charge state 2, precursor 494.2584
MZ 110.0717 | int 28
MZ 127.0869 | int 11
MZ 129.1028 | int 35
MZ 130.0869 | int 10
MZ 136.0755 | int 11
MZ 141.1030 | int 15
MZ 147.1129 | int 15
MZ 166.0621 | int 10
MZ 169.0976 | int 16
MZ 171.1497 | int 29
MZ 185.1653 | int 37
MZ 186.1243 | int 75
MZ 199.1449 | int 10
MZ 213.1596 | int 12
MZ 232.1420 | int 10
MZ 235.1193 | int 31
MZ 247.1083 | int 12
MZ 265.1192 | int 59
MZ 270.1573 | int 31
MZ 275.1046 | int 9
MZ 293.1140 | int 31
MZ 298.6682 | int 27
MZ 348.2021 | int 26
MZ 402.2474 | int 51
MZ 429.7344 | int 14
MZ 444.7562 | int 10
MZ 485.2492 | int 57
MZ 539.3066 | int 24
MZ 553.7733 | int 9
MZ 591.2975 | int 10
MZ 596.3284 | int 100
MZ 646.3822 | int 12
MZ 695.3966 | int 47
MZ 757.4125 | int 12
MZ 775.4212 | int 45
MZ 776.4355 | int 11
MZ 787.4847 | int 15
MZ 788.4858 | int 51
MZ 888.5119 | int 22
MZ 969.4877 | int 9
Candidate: EYVGHGIGR [almost certain, 99%]
Modified residues: none | Chemical formula: C43H66N14O13 | Mass error: +9.0 ppm | Backbone bonds with an ion: 6 of 8
Fragment assignments: y2 232.1420, y4 402.2474, y5 539.3066, y5^2 270.1573, y6 596.3284, y6^2 298.6682, y7 695.3966, y7^2 348.2021, y8^2 429.7344, b2 293.1140, b2-H2O 275.1046, a2 265.1192, prec-H2O^2 485.2492, H immonium 110.0717, Y immonium 136.0755

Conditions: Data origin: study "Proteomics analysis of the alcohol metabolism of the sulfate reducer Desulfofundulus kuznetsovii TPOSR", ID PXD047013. Species sampled: Desulfofundulus sp. TPOSR. Conditions of this sample: strain: TPOSR (DSM 110707); genome: GCF_011393055.1; material: cells; treatment: lactate (20 mM) as electron donor; time: mid-exponential phase. Proteins were cut into peptides with trypsin. MS2 spectra: HCD, acquired on Orbitrap Exploris 480.